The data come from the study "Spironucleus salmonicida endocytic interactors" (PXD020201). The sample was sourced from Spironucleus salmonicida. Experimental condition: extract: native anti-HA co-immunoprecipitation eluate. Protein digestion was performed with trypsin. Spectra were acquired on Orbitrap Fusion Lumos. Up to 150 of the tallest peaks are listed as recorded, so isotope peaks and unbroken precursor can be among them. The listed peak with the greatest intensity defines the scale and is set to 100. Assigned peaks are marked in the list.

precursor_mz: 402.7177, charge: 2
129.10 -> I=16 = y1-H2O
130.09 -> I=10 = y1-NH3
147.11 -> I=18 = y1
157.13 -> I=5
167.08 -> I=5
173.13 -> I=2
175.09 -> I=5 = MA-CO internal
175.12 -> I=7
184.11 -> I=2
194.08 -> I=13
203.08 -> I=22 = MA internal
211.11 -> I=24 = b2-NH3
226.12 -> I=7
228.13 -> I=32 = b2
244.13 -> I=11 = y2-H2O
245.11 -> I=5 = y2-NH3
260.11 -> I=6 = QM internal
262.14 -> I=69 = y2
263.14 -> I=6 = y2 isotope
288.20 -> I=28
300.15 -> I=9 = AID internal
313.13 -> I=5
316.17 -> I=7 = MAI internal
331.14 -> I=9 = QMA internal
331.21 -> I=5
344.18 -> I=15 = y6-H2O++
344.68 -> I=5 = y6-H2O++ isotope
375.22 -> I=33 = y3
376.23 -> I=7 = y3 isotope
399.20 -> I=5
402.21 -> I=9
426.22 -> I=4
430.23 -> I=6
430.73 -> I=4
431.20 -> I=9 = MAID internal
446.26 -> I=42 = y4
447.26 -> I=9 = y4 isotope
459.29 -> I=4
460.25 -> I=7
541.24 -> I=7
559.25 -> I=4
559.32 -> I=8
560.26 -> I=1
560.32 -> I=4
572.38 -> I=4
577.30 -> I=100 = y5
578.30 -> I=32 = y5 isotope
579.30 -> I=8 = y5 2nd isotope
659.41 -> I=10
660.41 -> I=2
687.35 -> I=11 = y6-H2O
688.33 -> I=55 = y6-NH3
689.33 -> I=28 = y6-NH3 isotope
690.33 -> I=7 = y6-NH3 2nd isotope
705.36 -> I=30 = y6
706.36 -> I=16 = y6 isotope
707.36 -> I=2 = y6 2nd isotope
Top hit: VQMAIDK [confident, 99%]
Mods: none
Chemical formula: C34H61N9O11S
Explained intensity: 81%
Protein match: phosphopyruvate hydratase (SS50377_18523, V6LEX0)
Position in protein: 336-342
Precursor neutral mass: 803.421 Da
Order not shown by the fragments: none